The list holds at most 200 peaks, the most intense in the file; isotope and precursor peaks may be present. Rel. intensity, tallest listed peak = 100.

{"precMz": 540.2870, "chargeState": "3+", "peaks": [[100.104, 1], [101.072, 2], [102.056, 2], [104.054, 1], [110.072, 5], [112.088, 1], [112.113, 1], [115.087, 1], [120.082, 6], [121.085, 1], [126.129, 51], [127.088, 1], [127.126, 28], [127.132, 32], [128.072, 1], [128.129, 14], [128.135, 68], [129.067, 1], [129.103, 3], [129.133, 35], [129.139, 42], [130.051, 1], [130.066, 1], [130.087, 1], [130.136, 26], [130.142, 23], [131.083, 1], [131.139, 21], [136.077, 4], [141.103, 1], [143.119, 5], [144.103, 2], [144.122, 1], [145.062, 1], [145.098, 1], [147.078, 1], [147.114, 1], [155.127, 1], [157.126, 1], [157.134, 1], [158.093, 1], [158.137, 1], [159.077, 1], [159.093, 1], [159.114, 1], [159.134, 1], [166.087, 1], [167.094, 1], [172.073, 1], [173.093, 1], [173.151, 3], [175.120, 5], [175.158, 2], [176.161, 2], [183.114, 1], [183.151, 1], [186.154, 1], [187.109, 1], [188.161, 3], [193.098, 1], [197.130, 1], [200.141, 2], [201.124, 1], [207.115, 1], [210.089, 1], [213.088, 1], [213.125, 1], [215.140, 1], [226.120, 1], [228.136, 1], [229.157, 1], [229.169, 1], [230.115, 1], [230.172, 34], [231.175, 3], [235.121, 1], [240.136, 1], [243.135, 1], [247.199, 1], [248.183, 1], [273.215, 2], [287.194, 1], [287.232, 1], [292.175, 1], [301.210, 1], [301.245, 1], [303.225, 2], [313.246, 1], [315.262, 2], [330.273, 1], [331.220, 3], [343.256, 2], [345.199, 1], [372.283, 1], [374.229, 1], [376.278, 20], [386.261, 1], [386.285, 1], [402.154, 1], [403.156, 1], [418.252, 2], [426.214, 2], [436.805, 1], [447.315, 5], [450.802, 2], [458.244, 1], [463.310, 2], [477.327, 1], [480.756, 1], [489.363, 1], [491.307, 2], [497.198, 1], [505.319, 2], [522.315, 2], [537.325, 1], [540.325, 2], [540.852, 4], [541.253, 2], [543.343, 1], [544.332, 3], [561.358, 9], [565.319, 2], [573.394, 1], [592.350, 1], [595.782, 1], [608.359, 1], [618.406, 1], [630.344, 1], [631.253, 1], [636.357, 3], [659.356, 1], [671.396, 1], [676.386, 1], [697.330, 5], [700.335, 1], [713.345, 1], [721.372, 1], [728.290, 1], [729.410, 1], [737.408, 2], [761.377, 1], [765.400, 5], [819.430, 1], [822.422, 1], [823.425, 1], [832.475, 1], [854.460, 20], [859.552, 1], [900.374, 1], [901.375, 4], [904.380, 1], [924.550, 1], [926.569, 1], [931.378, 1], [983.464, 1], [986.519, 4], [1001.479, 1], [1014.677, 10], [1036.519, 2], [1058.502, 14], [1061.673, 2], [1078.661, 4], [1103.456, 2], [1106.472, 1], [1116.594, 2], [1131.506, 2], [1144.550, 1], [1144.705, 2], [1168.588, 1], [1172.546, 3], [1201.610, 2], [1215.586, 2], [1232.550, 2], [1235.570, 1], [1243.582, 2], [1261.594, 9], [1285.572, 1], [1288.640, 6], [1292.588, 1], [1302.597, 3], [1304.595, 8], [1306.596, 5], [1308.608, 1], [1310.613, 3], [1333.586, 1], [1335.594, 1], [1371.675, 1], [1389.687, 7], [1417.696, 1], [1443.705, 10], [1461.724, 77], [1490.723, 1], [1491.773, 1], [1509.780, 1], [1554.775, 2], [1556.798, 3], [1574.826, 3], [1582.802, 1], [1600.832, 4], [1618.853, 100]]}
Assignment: (+229.16)-TSFAEGVDNAK(+229.16) with a sodium ion in place of a proton (+21.982 Da); the site is not settled
Assignment confidence: very likely
Lower-ranked matches: none found
Precursor neutral mass: 1617.839 Da
Interpreted peaks:
ion	m/z
imm E	102.056
imm F	120.082
imm F iso1	121.085
tag reporter	126.129
tag reporter	127.126
tag reporter	127.132
tag reporter	128.129
tag reporter	128.135
tag reporter	129.133
tag reporter	129.139
tag reporter	130.136
tag reporter	130.142
tag reporter	131.139
tag ion	230.172
tag ion iso1	231.175
a1	303.225
b1	331.220
y1	376.278
b2	418.252
y2	447.315
a3	537.325
y3-NH3	544.332
y3	561.358
b3	565.319
b4	636.357
a5	737.408
b5	765.400
b6	822.422
y6	854.460
y8-H2O	1036.519
b8	1058.502
a9	1144.550
b9	1172.546
y9	1201.610
a10	1215.586
b10	1243.582
y10	1288.640
parent	1618.853

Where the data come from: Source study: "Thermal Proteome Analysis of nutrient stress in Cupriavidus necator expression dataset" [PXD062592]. In terms of species, the sample is from Cupriavidus necator H16. Proteolysis was carried out with trypsin. Measurements were performed with Q Exactive as the instrument. Peaks come from MaxQuant's processed lists, in which most multiply charged fragments are given as 1+.